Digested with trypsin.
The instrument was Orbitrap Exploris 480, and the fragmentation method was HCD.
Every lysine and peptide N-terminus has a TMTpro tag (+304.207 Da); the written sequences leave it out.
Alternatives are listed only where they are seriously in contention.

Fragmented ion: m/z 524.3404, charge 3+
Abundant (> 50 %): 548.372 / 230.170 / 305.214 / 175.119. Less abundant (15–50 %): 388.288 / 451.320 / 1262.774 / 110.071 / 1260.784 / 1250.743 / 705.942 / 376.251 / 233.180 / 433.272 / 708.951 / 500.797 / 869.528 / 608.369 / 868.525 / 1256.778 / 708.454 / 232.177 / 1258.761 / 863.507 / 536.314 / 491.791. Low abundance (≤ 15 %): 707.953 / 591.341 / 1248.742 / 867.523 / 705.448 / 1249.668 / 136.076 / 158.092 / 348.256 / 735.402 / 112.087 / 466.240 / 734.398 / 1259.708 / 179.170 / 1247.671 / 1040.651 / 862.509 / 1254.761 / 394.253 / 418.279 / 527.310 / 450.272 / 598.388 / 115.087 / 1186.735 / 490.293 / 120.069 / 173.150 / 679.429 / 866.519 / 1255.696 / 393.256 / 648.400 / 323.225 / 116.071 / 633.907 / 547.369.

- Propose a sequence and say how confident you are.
  AGGTKPK, confident

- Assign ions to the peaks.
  {"y1": 451.320, "y2": 548.372, "y6 2+": 598.388, "b1": 376.251, "b2": 433.272, "b3": 490.293, "b4": 591.341, "a1": 348.256, "intact tag": 305.214}